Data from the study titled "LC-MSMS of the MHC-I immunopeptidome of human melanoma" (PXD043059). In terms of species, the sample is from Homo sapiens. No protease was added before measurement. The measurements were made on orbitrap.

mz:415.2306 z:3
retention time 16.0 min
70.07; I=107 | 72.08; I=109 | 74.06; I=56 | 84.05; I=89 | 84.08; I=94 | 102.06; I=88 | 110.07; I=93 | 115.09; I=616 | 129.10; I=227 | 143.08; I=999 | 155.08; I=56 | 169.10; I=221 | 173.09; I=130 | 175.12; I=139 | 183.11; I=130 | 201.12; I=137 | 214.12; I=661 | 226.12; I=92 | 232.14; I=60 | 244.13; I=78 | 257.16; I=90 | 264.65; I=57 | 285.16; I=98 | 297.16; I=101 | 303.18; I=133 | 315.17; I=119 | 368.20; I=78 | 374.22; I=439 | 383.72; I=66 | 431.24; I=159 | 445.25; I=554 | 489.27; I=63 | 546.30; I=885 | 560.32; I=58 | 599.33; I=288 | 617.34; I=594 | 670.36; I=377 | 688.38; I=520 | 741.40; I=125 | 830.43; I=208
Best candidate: EVDNKVKGAAGR
Confidence: 0.90
Modifications: none
Elemental formula: C51H90N18O18
Calculated mass: 1242.6680 Da
Error: +1.5 ppm
Share of listed intensity explained: 16%
Backbone bonds with an ion: 5 of 11
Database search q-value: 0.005
Protein's organism: Homo sapiens
Stretches of unproven order: E1-K7
Peak assignments: 72.08 [imm. V] | 84.05 [imm. E-H2O] | 84.08 [imm. K-NH3] | 102.06 [a1+] | 175.12 [y1+] | 201.12 [a2+] | 232.14 [y2+] | 303.18 [y3+] | 374.22 [y4+] | 431.24 [y5+]